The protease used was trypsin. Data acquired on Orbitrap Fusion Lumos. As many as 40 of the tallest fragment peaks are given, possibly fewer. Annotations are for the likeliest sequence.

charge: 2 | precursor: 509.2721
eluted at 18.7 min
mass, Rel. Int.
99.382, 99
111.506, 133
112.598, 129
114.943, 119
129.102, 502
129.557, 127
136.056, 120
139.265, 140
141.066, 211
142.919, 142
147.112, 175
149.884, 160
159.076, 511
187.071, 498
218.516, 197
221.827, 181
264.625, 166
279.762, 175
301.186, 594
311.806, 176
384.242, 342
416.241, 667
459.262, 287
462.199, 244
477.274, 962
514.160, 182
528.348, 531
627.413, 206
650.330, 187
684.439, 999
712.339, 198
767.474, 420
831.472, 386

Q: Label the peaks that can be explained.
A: 147.112 is y1, 301.186 is y3, 528.348 is y5, 627.413 is y6, 684.439 is y7, 831.472 is y8, 416.241 is y8 2+, 187.071 is b2, 129.102 is y1-H2O, 767.474 is y8-CH4SO, 384.242 is y8-CH4SO 2+, 159.076 is a2, 477.274 is precursor-CH4SO 2+

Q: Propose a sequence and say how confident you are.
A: GEM(+15.99)GVVKGPK (prob. 0.99)

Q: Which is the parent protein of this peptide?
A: GldM (gldM, A5FIT0), residues 416 to 425.

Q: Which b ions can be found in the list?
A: b2.

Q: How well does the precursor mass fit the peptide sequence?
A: m/z (calc) = 509.2735; error = -2.8 ppm.

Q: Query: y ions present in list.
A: y1, y3, y5, y6, y7 and y8.